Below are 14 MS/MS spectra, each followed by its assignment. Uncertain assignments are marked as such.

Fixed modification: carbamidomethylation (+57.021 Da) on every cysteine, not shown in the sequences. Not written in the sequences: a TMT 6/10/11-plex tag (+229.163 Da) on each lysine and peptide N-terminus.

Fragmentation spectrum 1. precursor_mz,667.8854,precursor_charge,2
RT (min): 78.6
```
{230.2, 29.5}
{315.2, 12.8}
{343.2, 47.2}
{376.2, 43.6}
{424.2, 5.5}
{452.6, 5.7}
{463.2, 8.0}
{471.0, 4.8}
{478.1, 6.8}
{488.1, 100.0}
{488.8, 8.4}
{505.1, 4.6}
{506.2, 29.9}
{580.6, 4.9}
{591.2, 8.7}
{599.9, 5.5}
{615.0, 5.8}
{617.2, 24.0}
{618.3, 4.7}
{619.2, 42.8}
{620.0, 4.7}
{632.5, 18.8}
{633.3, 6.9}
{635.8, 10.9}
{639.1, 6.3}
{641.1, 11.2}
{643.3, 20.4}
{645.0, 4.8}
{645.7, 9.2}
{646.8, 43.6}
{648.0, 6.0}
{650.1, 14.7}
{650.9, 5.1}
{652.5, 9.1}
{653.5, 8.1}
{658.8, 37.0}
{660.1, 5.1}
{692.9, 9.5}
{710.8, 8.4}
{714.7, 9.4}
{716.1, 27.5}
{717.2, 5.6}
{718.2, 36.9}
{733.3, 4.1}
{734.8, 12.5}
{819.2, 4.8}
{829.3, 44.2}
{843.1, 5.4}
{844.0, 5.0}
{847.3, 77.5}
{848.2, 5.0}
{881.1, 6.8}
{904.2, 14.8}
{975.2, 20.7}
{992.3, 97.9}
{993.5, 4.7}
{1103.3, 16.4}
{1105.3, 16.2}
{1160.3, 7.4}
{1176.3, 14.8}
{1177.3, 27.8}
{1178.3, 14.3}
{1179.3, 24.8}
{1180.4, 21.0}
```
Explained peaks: y5 488.1, y6 617.2, y7 716.1, y8 829.3, y9 992.3, b1 343.2, b2 506.2, b3 619.2, b4 718.2, b5 847.3, b8 1103.3, y5-NH3 471.0, a1 315.2, a2 478.1, a3 591.2, y9-NH3 or b7 975.2, parent-H2O++ 658.8, y6 isotope 618.3, b3 isotope 620.0, y7 isotope 717.2, b5 isotope 848.2, y9 isotope 993.5
Candidate peptides: {"LYLVEGAQGR": "very high"}
Elemental formula: C57[13C]4H100N15[15N]O17 | Calculated mass: 1333.7557 Da | Intensity explained: 56% | Residues whose order the peaks leave open: G6-Q8, G9-R10

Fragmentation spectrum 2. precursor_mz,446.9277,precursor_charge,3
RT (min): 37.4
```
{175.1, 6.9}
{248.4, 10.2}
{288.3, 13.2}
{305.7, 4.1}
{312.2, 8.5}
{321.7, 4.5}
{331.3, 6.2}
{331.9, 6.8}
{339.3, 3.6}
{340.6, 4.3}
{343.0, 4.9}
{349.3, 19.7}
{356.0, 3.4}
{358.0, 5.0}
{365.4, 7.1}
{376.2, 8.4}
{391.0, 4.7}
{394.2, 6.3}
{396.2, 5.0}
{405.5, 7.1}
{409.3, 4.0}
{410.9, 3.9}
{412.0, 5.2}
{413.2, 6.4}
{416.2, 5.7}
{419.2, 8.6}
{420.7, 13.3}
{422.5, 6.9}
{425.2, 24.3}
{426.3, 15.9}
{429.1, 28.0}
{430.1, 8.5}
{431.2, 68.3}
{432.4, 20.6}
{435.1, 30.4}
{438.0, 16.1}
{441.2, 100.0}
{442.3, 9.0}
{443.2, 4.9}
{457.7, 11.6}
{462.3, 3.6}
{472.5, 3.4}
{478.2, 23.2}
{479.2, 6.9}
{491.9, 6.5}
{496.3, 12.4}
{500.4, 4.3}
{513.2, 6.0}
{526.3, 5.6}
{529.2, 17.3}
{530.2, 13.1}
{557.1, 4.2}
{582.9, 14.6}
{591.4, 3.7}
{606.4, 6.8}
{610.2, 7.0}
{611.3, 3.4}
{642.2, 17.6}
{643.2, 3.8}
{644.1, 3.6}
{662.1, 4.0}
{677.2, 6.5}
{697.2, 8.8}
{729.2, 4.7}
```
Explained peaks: y1 175.1, y2 312.2, y3 425.2, y4 496.3, y5 610.2, y6 697.2, y6++ 349.3, b3 529.2, b4 642.2, b7++ 457.7, b9++ 582.9, y4-H2O 478.2, parent-H2O+++ 441.2, y5 isotope 611.3, b4 isotope 643.2
Candidate peptides: {"EIGISNALHR": "very high"}
Elemental formula: C55[13C]4H100N17[15N]O17 | Calculated mass: 1337.7618 Da | Intensity explained: 39% | Residues whose order the peaks leave open: E1-G3

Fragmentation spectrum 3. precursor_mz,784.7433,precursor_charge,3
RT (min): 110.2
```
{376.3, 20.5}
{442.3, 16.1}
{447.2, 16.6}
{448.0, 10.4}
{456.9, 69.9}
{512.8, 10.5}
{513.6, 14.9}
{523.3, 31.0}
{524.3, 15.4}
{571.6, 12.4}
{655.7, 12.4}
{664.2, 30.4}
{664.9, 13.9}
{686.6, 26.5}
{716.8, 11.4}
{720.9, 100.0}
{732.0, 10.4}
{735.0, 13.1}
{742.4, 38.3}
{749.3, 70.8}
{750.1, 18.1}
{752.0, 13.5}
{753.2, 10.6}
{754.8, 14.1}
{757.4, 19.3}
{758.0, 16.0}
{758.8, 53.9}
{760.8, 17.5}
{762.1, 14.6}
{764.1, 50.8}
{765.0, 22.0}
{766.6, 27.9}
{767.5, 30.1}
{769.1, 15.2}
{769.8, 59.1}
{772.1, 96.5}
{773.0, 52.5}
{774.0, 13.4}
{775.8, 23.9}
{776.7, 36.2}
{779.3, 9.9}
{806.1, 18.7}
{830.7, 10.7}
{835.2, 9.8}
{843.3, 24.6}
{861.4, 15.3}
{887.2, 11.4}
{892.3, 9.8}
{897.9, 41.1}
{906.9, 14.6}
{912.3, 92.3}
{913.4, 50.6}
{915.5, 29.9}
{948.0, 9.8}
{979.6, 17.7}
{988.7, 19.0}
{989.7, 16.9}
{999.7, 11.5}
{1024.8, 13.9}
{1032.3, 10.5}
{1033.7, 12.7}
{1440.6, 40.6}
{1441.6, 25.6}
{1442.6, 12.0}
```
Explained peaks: y1 376.3, y2 523.3, y5++ 456.9, b2 442.3, b5 749.3, b8++ 571.6, b10++ 664.2, b11 1440.6, b11++ 720.9, b12++ 769.8, b14++ 915.5, y5 or y13++ 912.3, b5 isotope 750.1, b11 isotope 1441.6
Candidate peptides: {"VISYGNDYADLPEYFK": "very high"}
Elemental formula: C105[13C]8H164N20[15N]2O32 | Calculated mass: 2351.2091 Da | Intensity explained: 37% | Residues whose order the peaks leave open: V1-I2, S3-G5, N6-Y8, A9-D10, E13-Y14

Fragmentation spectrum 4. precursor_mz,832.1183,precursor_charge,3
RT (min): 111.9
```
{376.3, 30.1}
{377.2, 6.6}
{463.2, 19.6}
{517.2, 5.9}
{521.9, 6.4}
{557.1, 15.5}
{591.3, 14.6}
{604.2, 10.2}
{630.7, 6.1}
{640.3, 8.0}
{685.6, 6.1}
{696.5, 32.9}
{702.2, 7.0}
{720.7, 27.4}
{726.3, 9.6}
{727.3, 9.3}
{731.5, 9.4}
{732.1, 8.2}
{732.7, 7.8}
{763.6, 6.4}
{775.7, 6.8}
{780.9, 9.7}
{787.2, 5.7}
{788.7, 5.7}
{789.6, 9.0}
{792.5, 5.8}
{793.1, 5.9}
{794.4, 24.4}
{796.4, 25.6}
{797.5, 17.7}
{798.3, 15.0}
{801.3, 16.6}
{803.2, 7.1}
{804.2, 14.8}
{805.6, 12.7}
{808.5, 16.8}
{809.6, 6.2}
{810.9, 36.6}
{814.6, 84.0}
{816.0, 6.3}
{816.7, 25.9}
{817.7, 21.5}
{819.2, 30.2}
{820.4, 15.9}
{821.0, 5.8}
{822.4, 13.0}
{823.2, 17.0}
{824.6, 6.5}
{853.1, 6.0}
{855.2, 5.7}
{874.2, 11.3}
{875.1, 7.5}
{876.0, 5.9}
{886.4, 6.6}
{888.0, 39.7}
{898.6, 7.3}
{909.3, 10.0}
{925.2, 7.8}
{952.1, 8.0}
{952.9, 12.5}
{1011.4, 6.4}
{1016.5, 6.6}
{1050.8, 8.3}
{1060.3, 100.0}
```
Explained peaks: y1 376.3, y2 463.2, y3 591.3, y11++ 810.9, b2 517.2, b8++ 604.2, b12++ 888.0, b13++ 952.9, b14++ 1016.5, b15++ 1060.3, b11-H2O++ 822.4, y1 isotope 377.2
Candidate peptides: {"TWPLFSVFYQYLEQSK": "very high"}
Elemental formula: C116[13C]8H178N22[15N]2O30 | Calculated mass: 2493.3350 Da | Intensity explained: 31% | Residues whose order the peaks leave open: T1-W2, P3-F5, S6-F8, Y9-L12

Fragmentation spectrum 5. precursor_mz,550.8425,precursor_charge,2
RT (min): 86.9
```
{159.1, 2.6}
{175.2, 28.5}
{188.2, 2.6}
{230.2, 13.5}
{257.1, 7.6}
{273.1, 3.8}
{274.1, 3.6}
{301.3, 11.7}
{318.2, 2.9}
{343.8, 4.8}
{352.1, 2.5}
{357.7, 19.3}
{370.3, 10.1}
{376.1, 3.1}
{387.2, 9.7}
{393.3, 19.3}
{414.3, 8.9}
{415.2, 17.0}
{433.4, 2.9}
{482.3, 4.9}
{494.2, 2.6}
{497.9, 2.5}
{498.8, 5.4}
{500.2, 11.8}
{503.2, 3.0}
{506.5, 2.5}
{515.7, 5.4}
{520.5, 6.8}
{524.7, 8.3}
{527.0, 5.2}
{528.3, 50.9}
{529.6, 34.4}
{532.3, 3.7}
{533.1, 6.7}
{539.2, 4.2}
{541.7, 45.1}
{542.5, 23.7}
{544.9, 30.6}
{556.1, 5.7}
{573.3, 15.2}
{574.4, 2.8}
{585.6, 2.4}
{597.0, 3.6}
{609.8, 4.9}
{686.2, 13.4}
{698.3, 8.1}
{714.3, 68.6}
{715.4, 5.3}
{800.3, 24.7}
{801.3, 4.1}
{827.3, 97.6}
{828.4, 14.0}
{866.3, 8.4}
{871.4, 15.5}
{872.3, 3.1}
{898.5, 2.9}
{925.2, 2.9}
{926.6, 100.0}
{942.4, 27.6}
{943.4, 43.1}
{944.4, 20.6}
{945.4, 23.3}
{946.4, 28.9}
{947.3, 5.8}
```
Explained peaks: y1 175.2, y4 573.3, y5 686.2, y5++ 343.8, y6 800.3, b1 301.3, b2 415.2, b3 528.3, b4 714.3, b5 827.3, b6 926.6, y2-NH3 257.1, y3-NH3 370.3, a1 273.1, a3 500.2, y3 or a2 387.2, parent-H2O++ 541.7, Imm-W 159.1, y4 isotope 574.4, b4 isotope 715.4, y6 isotope 801.3, b5 isotope 828.4
Candidate peptides: {"ANIWLVR": "very high"}
Elemental formula: C49[13C]4H86N13[15N]O11 | Calculated mass: 1099.6705 Da | Intensity explained: 56% | Residues whose order the peaks leave open: none

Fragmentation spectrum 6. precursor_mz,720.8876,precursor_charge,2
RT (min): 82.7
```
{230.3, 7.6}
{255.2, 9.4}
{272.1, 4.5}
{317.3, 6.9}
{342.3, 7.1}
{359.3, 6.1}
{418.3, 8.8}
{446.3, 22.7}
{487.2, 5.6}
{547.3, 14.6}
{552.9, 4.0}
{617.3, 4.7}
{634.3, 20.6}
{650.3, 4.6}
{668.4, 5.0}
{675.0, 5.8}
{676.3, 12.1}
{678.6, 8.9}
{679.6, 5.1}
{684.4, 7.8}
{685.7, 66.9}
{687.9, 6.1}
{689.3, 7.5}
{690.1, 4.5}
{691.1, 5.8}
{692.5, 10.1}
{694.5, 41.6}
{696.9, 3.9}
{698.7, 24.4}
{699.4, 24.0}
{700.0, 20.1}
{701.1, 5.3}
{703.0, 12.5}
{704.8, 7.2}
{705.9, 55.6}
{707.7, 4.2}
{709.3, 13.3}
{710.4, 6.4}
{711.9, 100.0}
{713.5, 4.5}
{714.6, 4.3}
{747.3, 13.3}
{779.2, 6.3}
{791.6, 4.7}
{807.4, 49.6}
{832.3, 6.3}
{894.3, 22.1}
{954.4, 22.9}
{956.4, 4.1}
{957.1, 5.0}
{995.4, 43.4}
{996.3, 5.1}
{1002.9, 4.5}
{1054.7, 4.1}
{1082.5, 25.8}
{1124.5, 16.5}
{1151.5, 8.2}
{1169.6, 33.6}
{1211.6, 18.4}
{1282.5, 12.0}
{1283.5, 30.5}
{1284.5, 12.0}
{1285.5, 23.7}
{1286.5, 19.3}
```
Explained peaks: y2 272.1, y3 359.3, y4 487.2, y5 634.3, y6 747.3, y7 894.3, y8 995.4, y9 1124.5, b1 317.3, b2 446.3, b3 547.3, b4 694.5, b5 807.4, b6 954.4, b7 1082.5, b8 1169.6, y5-NH3 617.3, b4-H2O 676.3, b8-H2O 1151.5, a2 418.3, parent-H2O++ 711.9, y8 isotope 996.3
Candidate peptides: {"SETFIFQSPR": "very high"}
Elemental formula: C63[13C]4H102N15[15N]O19 | Calculated mass: 1439.7612 Da | Intensity explained: 49% | Residues whose order the peaks leave open: P9-R10

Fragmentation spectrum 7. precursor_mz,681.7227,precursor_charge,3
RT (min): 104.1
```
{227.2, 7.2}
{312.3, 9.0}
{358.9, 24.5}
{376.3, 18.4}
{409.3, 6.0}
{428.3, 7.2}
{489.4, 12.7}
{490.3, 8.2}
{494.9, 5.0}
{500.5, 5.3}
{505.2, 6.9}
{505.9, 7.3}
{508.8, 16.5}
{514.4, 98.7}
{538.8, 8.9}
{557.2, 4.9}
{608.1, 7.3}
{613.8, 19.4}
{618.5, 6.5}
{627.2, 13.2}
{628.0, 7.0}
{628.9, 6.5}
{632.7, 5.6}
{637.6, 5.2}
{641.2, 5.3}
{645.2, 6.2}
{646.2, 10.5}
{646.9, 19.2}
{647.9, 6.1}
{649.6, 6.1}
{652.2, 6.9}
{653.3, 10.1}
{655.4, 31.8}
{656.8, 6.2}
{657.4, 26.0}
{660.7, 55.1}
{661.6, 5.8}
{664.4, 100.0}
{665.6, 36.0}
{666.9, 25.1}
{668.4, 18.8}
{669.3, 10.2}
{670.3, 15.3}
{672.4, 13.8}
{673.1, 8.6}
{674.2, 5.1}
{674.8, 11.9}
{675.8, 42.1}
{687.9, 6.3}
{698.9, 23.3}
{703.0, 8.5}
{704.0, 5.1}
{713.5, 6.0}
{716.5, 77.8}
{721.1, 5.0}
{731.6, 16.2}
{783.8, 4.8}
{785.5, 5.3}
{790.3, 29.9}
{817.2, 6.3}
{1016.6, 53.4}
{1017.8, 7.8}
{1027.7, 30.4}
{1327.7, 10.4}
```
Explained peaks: y1 376.3, y2 490.3, y4 716.5, y4++ 358.9, y5++ 409.3, y7 1027.7, y7++ 514.4, y9++ 627.2, b7 1016.6, b7++ 508.8, b8++ 557.2, b9++ 613.8, b10 1327.7, b10++ 664.4, y9-H2O++ 618.5, b10-H2O++ 655.4, y12++ or b5 790.3, parent-H2O+++ 675.8
Candidate peptides: {"SFLVNPEPLTPENK": "high"}
Elemental formula: C88[13C]8H153N19[15N]2O27 | Calculated mass: 2042.1454 Da | Intensity explained: 54% | Residues whose order the peaks leave open: S1-N5, P6-E7, P11-E12

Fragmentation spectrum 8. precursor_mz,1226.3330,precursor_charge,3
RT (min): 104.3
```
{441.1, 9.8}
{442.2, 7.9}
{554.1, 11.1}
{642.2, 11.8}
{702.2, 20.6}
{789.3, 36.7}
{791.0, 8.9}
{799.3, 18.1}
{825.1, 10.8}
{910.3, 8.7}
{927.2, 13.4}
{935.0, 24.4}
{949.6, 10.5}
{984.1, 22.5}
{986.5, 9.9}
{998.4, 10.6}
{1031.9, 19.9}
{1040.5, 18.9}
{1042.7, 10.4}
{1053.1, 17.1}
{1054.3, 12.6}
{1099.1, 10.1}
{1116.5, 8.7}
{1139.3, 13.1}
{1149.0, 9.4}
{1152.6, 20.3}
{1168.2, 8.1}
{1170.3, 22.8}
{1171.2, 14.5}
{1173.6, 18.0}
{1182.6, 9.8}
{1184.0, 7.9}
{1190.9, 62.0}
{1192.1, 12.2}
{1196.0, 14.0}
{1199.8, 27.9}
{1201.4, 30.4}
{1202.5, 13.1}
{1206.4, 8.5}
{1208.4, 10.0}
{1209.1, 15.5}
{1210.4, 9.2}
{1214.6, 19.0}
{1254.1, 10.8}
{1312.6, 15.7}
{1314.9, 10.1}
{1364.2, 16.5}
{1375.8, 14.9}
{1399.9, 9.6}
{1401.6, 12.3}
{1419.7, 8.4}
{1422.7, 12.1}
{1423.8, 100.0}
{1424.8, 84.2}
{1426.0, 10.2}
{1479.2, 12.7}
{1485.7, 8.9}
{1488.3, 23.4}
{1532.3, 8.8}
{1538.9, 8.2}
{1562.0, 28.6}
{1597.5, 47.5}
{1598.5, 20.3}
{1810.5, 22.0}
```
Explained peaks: y4 702.2, y5 789.3, y7 1053.1, y10 1401.6, y12 1597.5, y12++ 799.3, y21++ 1254.1, y24++ 1375.8, b7 927.2, b8 998.4, b10 1170.3, b18++ 984.1, b19++ 1040.5, b24++ 1312.6, b27++ 1488.3, b27-H2O++ 1479.2, b10 isotope 1171.2, y12 isotope 1598.5
Candidate peptides: {"EVTVLGVATAPTQVLSNGIPVSNFTYSPDNK": "high"}
Elemental formula: C159[13C]8H268N38[15N]2O52 | Calculated mass: 3675.9765 Da | Intensity explained: 30% | Residues whose order the peaks leave open: E1-V7, T9-A10, P11-G18, P20-V21, S22-F24, T25-Y26, P28-K31

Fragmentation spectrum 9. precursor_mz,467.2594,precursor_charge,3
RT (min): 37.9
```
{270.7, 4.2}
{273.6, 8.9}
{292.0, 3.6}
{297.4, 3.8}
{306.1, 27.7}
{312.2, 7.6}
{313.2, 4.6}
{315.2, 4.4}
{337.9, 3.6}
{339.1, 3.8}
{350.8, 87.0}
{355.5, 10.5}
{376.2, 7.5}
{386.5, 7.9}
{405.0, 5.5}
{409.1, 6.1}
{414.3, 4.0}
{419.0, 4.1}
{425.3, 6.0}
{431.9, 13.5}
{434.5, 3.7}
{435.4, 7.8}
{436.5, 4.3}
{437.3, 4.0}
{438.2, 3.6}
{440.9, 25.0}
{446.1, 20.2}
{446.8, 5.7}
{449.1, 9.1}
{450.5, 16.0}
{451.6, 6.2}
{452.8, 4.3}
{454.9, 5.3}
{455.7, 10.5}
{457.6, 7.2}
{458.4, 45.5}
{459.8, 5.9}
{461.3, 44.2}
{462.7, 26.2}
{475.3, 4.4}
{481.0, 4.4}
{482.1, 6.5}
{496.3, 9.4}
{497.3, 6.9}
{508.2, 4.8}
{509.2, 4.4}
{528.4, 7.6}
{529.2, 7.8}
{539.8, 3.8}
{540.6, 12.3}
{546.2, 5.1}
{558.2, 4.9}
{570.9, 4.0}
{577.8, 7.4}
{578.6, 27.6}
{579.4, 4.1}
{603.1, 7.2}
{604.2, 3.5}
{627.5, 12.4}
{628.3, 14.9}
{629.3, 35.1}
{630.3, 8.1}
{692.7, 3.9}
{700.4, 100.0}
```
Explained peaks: y4 546.2, y4++ 273.6, b2 414.3, b5 629.3, b9++ 496.3, y6++ or b6++ 350.8, y6 or b6 700.4, parent-H2O+++ 461.3, b5 isotope 630.3
Candidate peptides: {"AIGSAAPGHSFR": "very high"}
Elemental formula: C59[13C]4H99N18[15N]O17 | Calculated mass: 1398.7571 Da | Intensity explained: 38% | Residues whose order the peaks leave open: A1-I2, G3-A5, A6-G8, S10-R12

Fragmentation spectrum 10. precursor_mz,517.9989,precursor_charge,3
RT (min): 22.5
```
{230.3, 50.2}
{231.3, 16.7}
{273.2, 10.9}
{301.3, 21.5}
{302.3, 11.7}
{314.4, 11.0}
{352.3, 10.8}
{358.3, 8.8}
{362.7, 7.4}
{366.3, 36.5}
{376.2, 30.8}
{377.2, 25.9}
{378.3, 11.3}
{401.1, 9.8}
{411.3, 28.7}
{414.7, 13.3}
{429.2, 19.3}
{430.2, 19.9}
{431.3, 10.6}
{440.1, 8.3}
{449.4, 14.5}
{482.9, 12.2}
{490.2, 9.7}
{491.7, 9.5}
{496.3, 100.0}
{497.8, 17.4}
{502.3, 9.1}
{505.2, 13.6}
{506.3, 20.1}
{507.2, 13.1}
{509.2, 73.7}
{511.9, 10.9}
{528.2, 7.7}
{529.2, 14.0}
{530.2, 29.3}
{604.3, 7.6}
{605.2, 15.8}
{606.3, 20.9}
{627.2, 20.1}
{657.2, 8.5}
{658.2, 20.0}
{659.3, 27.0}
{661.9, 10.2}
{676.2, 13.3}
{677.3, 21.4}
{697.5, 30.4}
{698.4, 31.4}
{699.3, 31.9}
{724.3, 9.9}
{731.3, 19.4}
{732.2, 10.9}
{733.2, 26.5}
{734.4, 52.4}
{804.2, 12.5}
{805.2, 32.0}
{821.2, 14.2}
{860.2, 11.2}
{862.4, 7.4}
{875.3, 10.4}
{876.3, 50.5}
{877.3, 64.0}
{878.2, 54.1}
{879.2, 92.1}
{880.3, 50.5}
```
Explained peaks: y1 376.2, y3 530.2, y4 627.2, y4++ 314.4, y5 724.3, y5++ 362.7, y6 821.2, y6++ 411.3, b3 731.3, b3++ 366.3, b4++ 414.7, b3 isotope 732.2
Candidate peptides: {"SGKPPPPGK": "high"}
Elemental formula: C63[13C]12H125N14[15N]3O17 | Calculated mass: 1550.9753 Da | Intensity explained: 15% | Residues whose order the peaks leave open: S1-K3, P7-G8

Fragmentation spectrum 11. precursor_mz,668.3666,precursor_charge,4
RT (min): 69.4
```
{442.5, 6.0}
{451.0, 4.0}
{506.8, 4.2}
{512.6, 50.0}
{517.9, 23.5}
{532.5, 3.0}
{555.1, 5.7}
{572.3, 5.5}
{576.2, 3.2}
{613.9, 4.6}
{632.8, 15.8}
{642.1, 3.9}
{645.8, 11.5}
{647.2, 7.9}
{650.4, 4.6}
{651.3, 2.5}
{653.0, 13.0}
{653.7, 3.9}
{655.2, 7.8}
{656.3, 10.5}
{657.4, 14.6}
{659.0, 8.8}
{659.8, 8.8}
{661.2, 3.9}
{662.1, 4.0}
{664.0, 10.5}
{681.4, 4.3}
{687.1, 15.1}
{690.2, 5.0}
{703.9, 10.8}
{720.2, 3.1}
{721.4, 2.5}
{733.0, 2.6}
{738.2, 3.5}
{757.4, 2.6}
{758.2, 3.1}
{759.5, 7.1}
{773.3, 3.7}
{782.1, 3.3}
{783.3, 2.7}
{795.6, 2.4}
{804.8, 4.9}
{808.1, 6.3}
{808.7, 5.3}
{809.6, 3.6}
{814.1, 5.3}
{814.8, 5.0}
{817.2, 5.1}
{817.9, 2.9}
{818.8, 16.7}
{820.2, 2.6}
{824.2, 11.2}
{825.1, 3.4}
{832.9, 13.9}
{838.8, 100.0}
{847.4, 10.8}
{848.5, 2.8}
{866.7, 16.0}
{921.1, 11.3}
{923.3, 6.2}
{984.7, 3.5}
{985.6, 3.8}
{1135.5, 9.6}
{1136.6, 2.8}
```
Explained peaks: y7++ 517.9, y9++ 632.8, y10++ 690.2, y11+++ 512.6, b4 661.2, b5 808.1, b8 1135.5, b10++ 703.9, b12++ 818.8, b13++ 847.4, b18+++ 832.9, b13-NH3++ or b13-H2O++ 838.8, b6 or b14++ 921.1, parent-H2O++++ 664.0, b8 isotope 1136.6
Candidate peptides: {"GITCFLVDRDTEGFQIGKR": "very high"}
Elemental formula: C112[13C]8H194N30[15N]2O34S | Calculated mass: 2669.4365 Da | Intensity explained: 51% | Residues whose order the peaks leave open: G1-C4, L6-D8, T11-E12, F14-K18

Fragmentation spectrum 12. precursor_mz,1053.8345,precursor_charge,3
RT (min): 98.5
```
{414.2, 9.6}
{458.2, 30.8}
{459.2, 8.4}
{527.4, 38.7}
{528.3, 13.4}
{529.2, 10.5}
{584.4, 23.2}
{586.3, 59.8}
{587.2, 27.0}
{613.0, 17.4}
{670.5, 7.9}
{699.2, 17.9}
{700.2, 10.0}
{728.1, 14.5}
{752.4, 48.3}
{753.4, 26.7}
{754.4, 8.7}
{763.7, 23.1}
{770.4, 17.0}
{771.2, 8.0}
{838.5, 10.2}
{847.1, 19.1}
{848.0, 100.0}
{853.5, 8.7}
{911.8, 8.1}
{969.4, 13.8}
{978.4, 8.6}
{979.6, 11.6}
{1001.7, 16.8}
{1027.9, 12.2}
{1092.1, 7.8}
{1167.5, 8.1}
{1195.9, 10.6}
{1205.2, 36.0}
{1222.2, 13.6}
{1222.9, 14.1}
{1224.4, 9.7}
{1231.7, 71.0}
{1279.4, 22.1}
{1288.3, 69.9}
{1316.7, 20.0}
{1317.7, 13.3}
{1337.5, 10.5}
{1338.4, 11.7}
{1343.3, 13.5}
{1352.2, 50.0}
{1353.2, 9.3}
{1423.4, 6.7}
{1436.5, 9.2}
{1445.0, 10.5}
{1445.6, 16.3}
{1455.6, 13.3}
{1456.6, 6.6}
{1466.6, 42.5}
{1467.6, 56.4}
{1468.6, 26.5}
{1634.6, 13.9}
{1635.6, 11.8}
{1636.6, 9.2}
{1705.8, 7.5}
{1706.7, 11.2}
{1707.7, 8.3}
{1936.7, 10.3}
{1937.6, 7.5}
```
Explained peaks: y4 458.2, y5 529.2, y6 586.3, y7 699.2, y8 770.4, y12 1167.5, y13 1224.4, y13++ 613.0, y14++ 670.5, y15++ 728.1, y16++ 763.7, y19++ 911.8, y20++ 969.4, y26++ 1288.3, b2 414.2, b3 527.4, b6 752.4, b11 1337.5, b12 1466.6, b14 1634.6, b15 1705.8, b15++ 853.5, b28++ 1445.0, y18-H2O++ 838.5, b23-H2O++ 1222.2, b4 or y12++ 584.4, y4 isotope 459.2, b3 isotope 528.3, y6 isotope 587.2, y7 isotope 700.2, b6 isotope 753.4, y8 isotope 771.2, b14 isotope 1635.6
Candidate peptides: {"ALLGPAPEDEDEPAADDGPGDQALGAGEPR": "very high"}
Elemental formula: C130[13C]4H208N35[15N]O52 | Calculated mass: 3158.4843 Da | Intensity explained: 51% | Residues whose order the peaks leave open: A1-L2, P5-A6, P7-E10, P13-A14, P19-Q22, G27-E28, P29-R30

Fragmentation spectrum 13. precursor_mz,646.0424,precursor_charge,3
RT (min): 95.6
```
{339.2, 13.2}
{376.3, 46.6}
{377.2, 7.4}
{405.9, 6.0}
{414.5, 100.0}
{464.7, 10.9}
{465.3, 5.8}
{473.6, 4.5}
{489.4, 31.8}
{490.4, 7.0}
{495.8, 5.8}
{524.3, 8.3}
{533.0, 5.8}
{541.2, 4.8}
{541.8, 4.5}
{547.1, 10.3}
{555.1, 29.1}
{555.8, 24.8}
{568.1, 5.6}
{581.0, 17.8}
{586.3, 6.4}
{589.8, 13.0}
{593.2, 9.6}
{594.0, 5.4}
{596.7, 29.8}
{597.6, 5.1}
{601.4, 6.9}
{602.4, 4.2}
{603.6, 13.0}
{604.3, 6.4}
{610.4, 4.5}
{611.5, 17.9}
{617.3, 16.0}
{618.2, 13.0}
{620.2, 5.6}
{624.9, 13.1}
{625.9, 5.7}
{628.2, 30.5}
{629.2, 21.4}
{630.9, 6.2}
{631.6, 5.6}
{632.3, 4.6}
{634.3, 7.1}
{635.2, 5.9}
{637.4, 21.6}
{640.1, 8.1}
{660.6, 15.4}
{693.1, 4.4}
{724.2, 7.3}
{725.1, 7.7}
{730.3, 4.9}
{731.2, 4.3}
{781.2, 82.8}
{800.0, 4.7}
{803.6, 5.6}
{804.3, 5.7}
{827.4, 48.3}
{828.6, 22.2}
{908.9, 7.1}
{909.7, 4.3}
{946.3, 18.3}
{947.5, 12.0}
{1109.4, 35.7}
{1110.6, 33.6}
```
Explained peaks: y1 376.3, y2 489.4, y3 617.3, y4 730.3, y5 827.4, y5++ 414.5, y6++ 495.8, y7++ 524.3, b7 946.3, b8 1109.4, b8++ 555.1, b11++ 724.2, b12++ 781.2, b7-H2O++ 464.7, b9++ or y9++ 603.6, parent-H2O+++ 640.1, y1 isotope 377.2, y2 isotope 490.4, y5 isotope 828.6, b7 isotope 947.5
Candidate peptides: {"AWLMASGYPLQLK": "very high"}
Elemental formula: C86[13C]8H148N18[15N]2O21S | Calculated mass: 1935.1058 Da | Intensity explained: 54% | Residues whose order the peaks leave open: A1-S6

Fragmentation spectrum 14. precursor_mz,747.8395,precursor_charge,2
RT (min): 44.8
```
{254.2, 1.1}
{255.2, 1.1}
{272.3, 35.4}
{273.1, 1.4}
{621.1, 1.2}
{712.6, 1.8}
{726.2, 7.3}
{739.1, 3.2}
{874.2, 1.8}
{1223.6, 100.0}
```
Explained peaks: y2 272.3, b5 874.2, b8 1223.6, y2-H2O 254.2
Candidate peptides: {"ECPEEAYDPR": "low"}

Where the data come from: Sample origin: Mus musculus. Enzyme used for proteolysis: trypsin. Fragmentation mode: CID. Fragment masses are of low resolution, good to about 0.5 m/z.